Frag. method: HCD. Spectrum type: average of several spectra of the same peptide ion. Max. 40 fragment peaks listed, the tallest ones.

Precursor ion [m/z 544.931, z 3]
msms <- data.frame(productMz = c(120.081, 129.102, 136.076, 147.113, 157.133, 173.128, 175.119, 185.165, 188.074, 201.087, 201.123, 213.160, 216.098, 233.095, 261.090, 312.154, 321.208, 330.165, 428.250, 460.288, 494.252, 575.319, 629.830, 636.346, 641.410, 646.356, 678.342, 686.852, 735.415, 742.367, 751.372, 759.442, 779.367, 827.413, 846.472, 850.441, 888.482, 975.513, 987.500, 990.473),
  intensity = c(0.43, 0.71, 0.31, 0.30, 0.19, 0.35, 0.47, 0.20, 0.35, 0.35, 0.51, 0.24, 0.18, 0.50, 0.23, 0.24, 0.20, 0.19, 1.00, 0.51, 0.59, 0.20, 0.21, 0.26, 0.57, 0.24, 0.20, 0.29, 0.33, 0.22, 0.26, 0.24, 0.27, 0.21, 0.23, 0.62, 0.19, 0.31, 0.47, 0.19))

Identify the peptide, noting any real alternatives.
MENTGLHDVNFSLR
Chance of being right: 99%
Close rivals: -

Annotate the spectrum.
y7 850.44 | y8++ 494.25 | a2 233.10 | y8 987.50 | y1 175.12 | immonium F 120.08 | y6 735.42 | y12++ 686.85 | y5 636.35 | y13++ 751.37 | b2 261.09 | y13-H2O++ 742.37 | y11++ 629.83 | y12-NH3++ 678.34

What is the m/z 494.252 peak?
m/z 494.252 is identified as y8++, representing the last 8 residues (HDVNFSLR), charge 2+.

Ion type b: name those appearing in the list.
b2.

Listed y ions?
y1, y5, y6, y7, y8, y11, y12 and y13.